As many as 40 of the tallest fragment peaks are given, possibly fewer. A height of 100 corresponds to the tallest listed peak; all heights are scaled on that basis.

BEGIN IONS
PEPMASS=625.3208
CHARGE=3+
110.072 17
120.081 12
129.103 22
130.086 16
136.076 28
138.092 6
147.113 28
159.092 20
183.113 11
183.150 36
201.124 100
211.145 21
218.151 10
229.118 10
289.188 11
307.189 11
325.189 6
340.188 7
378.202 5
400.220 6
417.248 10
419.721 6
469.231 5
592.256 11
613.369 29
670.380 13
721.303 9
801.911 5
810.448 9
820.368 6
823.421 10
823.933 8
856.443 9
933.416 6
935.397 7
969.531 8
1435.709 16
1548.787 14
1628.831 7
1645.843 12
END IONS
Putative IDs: {"DLPLEEVDINTPVQAAK, carrying a sodium ion in place of a proton (+21.982 Da) at an undetermined site": 0.90}
Species: Bacillus subtilis
Fragment assignments: 129.103 = y1-H2O | 130.086 = y1-NH3 | 147.113 = y1 | 183.150 = internal-LP-CO | 201.124 = a2 | 211.145 = internal-LP | 218.151 = y2 | 229.118 = b2 | 289.188 = y3 | 307.189 = y6^2+ | 325.189 = internal-PVQ | 340.188 = internal-PLE | 400.220 = y4-NH3 | 417.248 = y4 | 469.231 = internal-PLEE | 613.369 = y6 | 810.448 = y8-H2O | 823.421 = y15^2+ | 933.416 = b8 | 1435.709 = y13 | 1548.787 = y14 | 1628.831 = y15-NH3 | 1645.843 = y15

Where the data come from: The sample was prepared from Bacillus subtilis subsp. subtilis str. 168. Recorded for this sample: strain: 168. The protease used was trypsin. Spectra from Q Exactive.